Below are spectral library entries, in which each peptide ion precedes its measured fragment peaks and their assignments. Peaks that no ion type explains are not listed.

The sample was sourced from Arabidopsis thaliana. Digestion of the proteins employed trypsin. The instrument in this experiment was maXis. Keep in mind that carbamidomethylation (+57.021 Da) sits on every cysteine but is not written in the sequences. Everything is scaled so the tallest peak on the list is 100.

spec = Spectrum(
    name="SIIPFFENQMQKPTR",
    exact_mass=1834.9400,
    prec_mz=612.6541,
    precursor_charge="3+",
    peak_list={
    1425.688: (19.0, "y11"),
    1278.629: (52.9, "y10"),
    1261.599: (14.4, "y10-NH3"),
    1131.560: (36.5, "y9"),
    1114.529: (16.7, "y9-NH3"),
    1002.513: (63.6, "y8"),
    985.489: (21.6, "y8-NH3"),
    888.470: (40.0, "y7"),
    763.339: (12.2, "PFFENQ internal"),
    761.875: (21.9, "y12 2+"),
    760.413: (51.2, "y6"),
    713.852: (12.4, "y11 2+ M+1"),
    713.348: (10.2, "y11 2+"),
    639.818: (27.1, "y10 2+"),
    631.303: (12.2, "y10-NH3 2+"),
    629.373: (68.6, "y5"),
    566.286: (8.9, "y9 2+"),
    521.238: (24.9, "PFFE internal"),
    519.218: (10.1, "FENQ internal"),
    508.253: (10.6, "y12 3+"),
    501.760: (11.5, "y8 2+"),
    501.314: (44.7, "y4"),
    493.248: (10.3, "y8-NH3 2+"),
    392.197: (19.0, "PFF internal"),
    373.220: (100.0, "y3"),
    356.192: (15.8, "y3-NH3"),
    245.127: (16.6, "PF internal"),
    217.135: (24.1, "PF-CO internal")
}
)
Est. probability: 99%

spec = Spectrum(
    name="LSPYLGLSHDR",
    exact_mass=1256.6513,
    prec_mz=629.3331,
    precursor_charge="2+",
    peak_list={
    1057.541: (24.4, "y9"),
    960.494: (24.6, "y8"),
    942.469: (34.2, "y8-H2O"),
    797.429: (96.0, "y7"),
    726.429: (18.8, "b7-H2O"),
    684.341: (100.0, "y6"),
    514.232: (41.3, "y4"),
    427.200: (20.8, "y3")
}
)
Est. probability: 99%

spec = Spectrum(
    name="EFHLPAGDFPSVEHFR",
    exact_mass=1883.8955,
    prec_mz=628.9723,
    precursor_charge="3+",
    peak_list={
    1018.512: (14.8, "y8"),
    1015.472: (11.0, "b9 M+1"),
    1014.466: (10.9, "b9"),
    878.426: (8.0, "y15 2+"),
    871.441: (100.0, "y7"),
    867.398: (20.8, "b8"),
    774.388: (64.0, "y6"),
    687.356: (22.5, "y5"),
    679.826: (14.8, "y12 2+"),
    588.290: (26.2, "y4"),
    527.260: (37.5, "b4"),
    509.253: (14.1, "b4-H2O"),
    499.268: (15.9, "a4"),
    488.212: (8.1, "PAGDF internal"),
    459.248: (12.3, "y3"),
    436.224: (50.2, "y7 2+"),
    414.178: (58.5, "b3"),
    413.199: (7.8, "PSVE internal"),
    396.166: (16.3, "b3-H2O"),
    341.145: (9.5, "PAGD internal")
}
)
Est. probability: 99%

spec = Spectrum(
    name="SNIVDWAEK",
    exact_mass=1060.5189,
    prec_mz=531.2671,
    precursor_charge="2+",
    peak_list={
    860.453: (23.6, "y7"),
    747.367: (64.7, "y6"),
    648.298: (100.0, "y5"),
    631.277: (6.5, "y5-NH3"),
    533.270: (78.0, "y4"),
    515.262: (5.7, "y4-H2O"),
    502.193: (14.4, "DWAE internal"),
    472.219: (21.7, "VDWA internal"),
    401.182: (34.9, "VDW internal"),
    387.165: (13.0, "WAE internal"),
    373.150: (37.8, "DWA internal"),
    347.192: (68.2, "y3"),
    315.164: (18.8, "b3"),
    302.113: (44.1, "DW internal"),
    298.137: (7.9, "b3-NH3"),
    276.155: (30.8, "y2"),
    274.119: (27.3, "DW-CO internal"),
    258.144: (34.6, "y2-H2O"),
    258.123: (14.0, "WA internal"),
    228.134: (7.2, "NI internal"),
    202.082: (13.9, "b2")
}
)
Est. probability: 99%

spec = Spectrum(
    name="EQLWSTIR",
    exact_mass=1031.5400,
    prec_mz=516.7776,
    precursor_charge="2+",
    peak_list={
    886.477: (7.9, "y7-NH3"),
    775.441: (52.4, "y6"),
    662.363: (76.0, "y5"),
    645.336: (16.7, "y5-NH3"),
    476.283: (100.0, "y4"),
    389.252: (19.5, "y3"),
    375.167: (15.4, "WST internal"),
    371.191: (9.8, "b3"),
    288.204: (20.0, "y2"),
    271.174: (15.9, "y2-NH3"),
    258.108: (13.3, "b2"),
    240.097: (17.7, "b2-H2O")
}
)
Est. probability: 99%